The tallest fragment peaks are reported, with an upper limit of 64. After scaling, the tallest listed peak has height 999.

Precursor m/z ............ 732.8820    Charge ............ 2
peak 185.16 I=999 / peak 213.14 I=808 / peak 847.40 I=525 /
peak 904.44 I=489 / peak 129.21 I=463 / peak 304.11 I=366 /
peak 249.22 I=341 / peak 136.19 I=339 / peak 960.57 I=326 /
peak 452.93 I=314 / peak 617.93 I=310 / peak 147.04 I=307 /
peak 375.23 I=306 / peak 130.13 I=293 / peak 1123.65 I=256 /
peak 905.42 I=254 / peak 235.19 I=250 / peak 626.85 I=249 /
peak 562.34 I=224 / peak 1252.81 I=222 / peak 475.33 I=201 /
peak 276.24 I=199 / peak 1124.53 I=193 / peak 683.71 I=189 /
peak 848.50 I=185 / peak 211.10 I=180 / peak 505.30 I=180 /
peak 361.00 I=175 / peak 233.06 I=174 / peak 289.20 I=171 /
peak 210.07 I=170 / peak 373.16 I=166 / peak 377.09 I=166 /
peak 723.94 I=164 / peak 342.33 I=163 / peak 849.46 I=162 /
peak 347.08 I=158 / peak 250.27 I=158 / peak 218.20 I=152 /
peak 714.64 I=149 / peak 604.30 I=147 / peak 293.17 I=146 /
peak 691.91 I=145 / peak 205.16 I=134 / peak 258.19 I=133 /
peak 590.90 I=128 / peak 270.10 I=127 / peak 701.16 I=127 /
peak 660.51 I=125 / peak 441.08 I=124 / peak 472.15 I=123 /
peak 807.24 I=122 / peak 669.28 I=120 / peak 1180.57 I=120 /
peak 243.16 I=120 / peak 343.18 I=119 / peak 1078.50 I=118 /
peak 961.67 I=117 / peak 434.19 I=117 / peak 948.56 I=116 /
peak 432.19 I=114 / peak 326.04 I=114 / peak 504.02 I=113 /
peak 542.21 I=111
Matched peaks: 276.24 y2; 960.57 y8; 1123.65 y9; 342.33 b3; 505.30 b4; 562.34 b5; 847.40 b7; 258.19 y2-H2O; 211.10 b2-H2O; 723.94 parent-H2O^2; 136.19 imm(Y); 848.50 b7 13C; 961.67 y8 13C; 1124.53 y9 13C
Proposed sequence: LDIYGERRDATR
Posterior probability: 0.60
Competing matches: MTPMRKTNPLM[Oxidation]K with an M+1 precursor - 0.10

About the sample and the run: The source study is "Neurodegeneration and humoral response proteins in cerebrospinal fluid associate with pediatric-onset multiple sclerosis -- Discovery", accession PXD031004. The sample originates from Homo sapiens. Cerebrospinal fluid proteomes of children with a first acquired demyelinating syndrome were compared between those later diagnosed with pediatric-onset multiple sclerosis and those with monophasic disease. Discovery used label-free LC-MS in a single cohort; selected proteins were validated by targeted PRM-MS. Recorded for this sample: material: cerebrospinal fluid; time: first demyelinating attack. The protease used was trypsin. The measurements were made on Orbitrap Fusion. Fragments were measured at unit resolution, so match them within 0.5 m/z.